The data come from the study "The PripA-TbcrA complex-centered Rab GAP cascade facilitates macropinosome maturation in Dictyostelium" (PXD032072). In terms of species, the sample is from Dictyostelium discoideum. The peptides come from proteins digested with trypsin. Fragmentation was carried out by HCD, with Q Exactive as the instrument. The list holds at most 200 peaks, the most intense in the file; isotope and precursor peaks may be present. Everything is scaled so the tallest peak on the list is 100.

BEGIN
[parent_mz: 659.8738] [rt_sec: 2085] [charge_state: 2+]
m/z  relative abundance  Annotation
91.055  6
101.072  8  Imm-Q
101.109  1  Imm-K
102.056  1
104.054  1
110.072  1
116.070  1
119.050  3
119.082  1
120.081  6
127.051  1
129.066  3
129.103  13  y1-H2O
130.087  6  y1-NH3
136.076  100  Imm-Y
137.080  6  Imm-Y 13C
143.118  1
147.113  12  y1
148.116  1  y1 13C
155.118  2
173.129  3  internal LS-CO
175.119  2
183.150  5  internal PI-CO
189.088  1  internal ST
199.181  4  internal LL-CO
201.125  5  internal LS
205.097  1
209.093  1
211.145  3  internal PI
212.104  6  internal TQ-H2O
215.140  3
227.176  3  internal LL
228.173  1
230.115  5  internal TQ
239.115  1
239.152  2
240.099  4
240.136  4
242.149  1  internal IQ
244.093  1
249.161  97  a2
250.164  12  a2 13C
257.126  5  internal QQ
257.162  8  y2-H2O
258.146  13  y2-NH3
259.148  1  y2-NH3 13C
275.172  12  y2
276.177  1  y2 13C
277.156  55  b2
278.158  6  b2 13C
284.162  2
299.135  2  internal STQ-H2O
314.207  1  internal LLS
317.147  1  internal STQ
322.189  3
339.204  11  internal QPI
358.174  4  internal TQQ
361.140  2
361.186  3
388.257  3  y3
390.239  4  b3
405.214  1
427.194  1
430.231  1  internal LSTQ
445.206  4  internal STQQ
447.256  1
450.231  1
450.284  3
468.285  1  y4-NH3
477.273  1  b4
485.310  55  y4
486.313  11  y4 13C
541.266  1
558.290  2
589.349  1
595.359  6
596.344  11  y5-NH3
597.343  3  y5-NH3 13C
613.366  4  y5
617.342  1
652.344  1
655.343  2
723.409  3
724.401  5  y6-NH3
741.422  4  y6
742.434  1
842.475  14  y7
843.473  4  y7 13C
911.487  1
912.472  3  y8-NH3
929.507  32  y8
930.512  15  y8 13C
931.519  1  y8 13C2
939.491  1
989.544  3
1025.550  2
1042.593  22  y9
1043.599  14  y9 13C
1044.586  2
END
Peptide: YLLSTQQPIQK (prob. 99%)
Modifications: none | Formula: C60H99N15O18 | Theoretical neutral mass: 1317.7293 Da | Explained intensity: 88% | Backbone bonds with an ion: 9 of 10 | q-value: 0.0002 | Protein match: Mei2-like C-terminal RNA recognition motif domain-containing protein (DDB_G0279255, Q54X23) | Position in protein: 850-860 | Measured neutral mass: 1317.733 Da